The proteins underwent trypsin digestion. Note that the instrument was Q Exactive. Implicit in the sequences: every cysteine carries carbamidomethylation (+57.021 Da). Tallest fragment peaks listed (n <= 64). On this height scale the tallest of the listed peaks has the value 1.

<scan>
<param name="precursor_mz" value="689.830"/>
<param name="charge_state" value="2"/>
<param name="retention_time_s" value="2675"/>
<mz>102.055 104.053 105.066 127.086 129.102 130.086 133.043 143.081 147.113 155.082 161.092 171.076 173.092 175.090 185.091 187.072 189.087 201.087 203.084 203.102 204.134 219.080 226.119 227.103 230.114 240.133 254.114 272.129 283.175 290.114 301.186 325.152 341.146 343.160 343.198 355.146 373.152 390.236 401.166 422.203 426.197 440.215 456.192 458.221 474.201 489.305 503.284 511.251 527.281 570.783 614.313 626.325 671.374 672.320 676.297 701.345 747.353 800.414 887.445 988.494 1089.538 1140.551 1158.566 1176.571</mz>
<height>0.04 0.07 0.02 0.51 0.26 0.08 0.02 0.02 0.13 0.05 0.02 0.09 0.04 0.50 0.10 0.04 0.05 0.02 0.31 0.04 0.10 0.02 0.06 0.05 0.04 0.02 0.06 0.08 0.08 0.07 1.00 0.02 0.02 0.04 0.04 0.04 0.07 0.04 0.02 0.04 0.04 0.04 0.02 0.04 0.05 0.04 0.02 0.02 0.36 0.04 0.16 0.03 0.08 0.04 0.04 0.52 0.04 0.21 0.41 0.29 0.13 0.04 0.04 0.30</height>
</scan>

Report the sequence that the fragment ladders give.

The precursor ion (m/z 689.830, charge 2+) has a neutral mass of 1377.645 Da.

From the C-terminus, the y series, with water plus one proton (19.018) as its origin:
y1 147.113: +128.095 = K
y2 204.134: +57.021 = G
y3 301.186: +97.052 = P
y5 527.281: +226.095 = a gap that may be E + P (this step gives no order)
y6 614.313: +87.032 = S
y7 701.345: +87.032 = S
y8 800.414: +99.069 = V
y9 887.445: +87.031 = S
y10 988.494: +101.049 = T
y11 1089.538: +101.044 = T
y12 1176.571: +87.033 = S
Intact peptide (MH+) less the final y ion: 202.08 = a gap that may be A + M, or T + T (this step gives no order)

Reading from the N-terminal end, the b series starts at a proton (1.007):
b2 203.084: +202.077 = a gap that may be A + M, or D + S, or T + T (this step gives no order)
b3 290.114: +87.030 = S

From these steps alone: [gap 202.077]STTSVSS[gap 226.095]PGK.

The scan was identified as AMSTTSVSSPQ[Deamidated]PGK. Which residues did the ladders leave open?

202.077 = AM (calculated 202.078)
226.095 = PQ[Deamidated] (calculated 226.095)
Whole peptide: calculated 1377.645 Da, measured 1377.645.

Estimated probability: 98%
Peaks accounted for: immonium M (104.05), internal PG-CO (127.09), y1-H2O (129.10), y1-NH3 (130.09), y1 (147.11), internal PG (155.08), internal ST-CO (161.09), internal ST-H2O (171.08), a2 (175.09), internal SP (185.09), internal ST (189.09), b2 (203.08), internal TT (203.10), y2 (204.13), internal MS (219.08), internal PQ[Deamidated] (227.10), y3-H2O (283.18), b3 (290.11), y3 (301.19), b4-H2O (373.15), internal SSPQ[Deamidated] (401.17), b5-H2O (474.20), y5 (527.28), y6 (614.31), y7 (701.35), y8 (800.41), y9 (887.45), y10 (988.49), y11 (1089.54), y12-H2O (1158.57), y12 (1176.57)